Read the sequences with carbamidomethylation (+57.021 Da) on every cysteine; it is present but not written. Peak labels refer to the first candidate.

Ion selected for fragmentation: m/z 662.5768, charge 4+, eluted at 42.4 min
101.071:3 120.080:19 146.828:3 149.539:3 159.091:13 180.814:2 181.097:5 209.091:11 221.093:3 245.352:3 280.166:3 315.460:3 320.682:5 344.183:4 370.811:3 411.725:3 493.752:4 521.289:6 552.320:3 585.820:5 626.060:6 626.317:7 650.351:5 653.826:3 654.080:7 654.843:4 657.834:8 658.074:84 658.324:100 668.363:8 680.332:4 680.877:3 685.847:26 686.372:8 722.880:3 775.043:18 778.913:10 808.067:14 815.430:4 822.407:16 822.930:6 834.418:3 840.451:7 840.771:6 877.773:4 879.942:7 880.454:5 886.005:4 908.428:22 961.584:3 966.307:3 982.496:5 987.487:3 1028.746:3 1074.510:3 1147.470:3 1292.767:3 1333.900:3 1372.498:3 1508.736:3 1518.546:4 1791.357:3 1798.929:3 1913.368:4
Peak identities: {"y8++": 585.820, "y10++": 685.847, "y12++": 822.407, "y14++": 908.428, "y18+++": 775.043, "y19+++": 808.067, "b2-NH3": 209.091, "b5-NH3": 521.289, "b6-NH3": 668.363, "b7-NH3": 815.430, "b9-H2O++": 493.752, "b10-NH3": 1074.510, "a1": 101.071, "precursor-H2O++++": 658.074, "precursor-NH3++++": 658.324, "immonium F": 120.080, "immonium W": 159.091}
Interpretation: QPVGRFFGN(+0.98)SWAETYRNRFWK - 0.85
Modifications: deamidation on N9; Mass error: -3.7 ppm; Share of listed intensity explained: 65%; Bonds covered: 6 of 20; Protein: Aflatoxin B1 aldehyde reductase member 2 (AKR7A2, O43488); Residues: 246-266; Organism: Homo sapiens; Observed mass: 2646.278 Da; Order not shown by the fragments: Q1-P2, G4-F7, G8-N9, S10-W11, A12-E13, T14-K21

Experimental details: Source species: Homo sapiens. Digested with trypsin. The peptide ions were fragmented by HCD.